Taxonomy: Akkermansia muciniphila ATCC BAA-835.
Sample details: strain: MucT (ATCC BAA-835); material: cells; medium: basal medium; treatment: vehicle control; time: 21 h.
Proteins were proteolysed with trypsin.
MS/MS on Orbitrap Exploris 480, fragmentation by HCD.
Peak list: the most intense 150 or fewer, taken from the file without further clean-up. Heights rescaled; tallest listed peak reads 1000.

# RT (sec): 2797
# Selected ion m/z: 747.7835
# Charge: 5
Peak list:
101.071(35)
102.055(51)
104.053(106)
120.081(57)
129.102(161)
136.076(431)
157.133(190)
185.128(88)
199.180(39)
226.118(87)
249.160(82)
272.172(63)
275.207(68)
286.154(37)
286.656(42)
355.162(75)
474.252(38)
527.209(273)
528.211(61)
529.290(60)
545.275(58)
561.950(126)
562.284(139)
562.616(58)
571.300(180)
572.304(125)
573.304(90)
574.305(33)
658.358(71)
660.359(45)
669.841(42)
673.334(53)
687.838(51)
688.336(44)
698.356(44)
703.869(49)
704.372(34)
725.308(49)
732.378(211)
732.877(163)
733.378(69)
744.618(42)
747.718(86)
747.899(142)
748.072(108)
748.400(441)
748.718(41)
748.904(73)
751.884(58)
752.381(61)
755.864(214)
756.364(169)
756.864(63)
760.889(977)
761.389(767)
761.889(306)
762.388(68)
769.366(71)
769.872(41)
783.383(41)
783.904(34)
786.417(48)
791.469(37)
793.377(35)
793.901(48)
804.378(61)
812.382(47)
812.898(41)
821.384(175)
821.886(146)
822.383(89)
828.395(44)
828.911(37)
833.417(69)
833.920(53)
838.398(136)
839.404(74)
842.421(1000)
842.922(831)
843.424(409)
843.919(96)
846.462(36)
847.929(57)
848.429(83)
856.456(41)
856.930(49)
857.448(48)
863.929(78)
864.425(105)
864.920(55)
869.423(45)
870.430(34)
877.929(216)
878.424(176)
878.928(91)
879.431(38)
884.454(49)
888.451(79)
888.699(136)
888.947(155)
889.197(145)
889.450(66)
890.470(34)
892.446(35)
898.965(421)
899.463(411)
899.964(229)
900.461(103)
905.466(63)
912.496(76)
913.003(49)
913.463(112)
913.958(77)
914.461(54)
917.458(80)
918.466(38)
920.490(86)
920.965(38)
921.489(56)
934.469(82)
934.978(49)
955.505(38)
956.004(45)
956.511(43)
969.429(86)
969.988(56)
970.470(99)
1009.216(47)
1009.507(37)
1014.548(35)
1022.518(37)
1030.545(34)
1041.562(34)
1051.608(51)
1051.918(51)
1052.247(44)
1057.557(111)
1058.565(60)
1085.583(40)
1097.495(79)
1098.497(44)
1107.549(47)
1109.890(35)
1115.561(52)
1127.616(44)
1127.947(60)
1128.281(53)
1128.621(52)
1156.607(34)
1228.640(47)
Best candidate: ALPQEGDPTLMQKIGDMILYGGSYVHETASKEKK [high]
Modifications: none | Monoisotopic mass: 3733.8695 Da | Precursor mass error: +3.1 ppm | Share of listed intensity explained: 55% | Bond coverage: 13 of 33 | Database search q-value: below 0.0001 | Neutral mass: 3733.881 Da | Stretches of unproven order: A1-L2, P3-L10, M11-D16, Y24-V25, H26-E27, T28-E32
Annotated peaks:
- 275.207: y2 +KK
- 791.469: y7
- 1057.557: y9 +HE
- 529.290: y9++
- 660.359: y11++ +YV
- 703.869: y12++ +S
- 732.378: y13++ +G
- 760.889: y14++ +G
- 842.421: y15++ +Y
- 561.950: y15+++
- 898.965: y16++ +L
- 955.505: y17++ +I
- 185.128: b2 +AL
- 1022.518: b10
- 847.929: b16++
- 969.988: b18++ +MI
- 129.102: y1-H2O
- 751.884: y14-H2O++
- 752.381: y14-NH3++
- 833.417: y15-H2O++
- 157.133: a2
- 226.118: internal-PQ
- 355.162: internal-PQE
- 527.209: internal-PQEGD
- 101.071: Q immonium
- 102.055: E immonium
- 104.053: M immonium
- 136.076: Y immonium
- 528.211: internal-PQEGD iso1
- 562.284: y15+++ iso1
- 562.616: y15+++ iso2
- 704.372: y12++ iso1
- 732.877: y13++ iso1
- 733.378: y13++ iso2
- 761.389: y14++ iso1
- 761.889: y14++ iso2
- 762.388: y14++ iso3
- 833.920: y15-H2O++ iso1
- 842.922: y15++ iso1
- 843.424: y15++ iso2
- 843.919: y15++ iso3
- 848.429: b16++ iso1
- 899.463: y16++ iso1
- 899.964: y16++ iso2
- 900.461: y16++ iso3
- 956.004: y17++ iso1
- 956.511: y17++ iso2
- 1058.565: y9 iso1